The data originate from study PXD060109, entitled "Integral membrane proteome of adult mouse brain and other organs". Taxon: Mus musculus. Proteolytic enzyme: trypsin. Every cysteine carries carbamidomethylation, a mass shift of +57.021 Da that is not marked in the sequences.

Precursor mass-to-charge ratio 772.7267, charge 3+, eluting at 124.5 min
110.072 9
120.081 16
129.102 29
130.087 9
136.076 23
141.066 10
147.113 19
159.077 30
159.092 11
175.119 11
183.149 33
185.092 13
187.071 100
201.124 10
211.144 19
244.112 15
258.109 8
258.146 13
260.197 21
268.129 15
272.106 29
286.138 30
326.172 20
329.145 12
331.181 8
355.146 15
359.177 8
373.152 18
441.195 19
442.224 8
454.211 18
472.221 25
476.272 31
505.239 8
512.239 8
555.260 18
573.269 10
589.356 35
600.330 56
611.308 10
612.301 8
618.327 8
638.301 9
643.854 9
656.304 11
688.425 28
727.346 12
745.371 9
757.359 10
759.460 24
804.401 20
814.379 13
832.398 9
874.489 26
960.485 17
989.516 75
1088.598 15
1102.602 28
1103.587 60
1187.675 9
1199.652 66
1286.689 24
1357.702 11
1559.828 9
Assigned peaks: none made
Best hit: unknown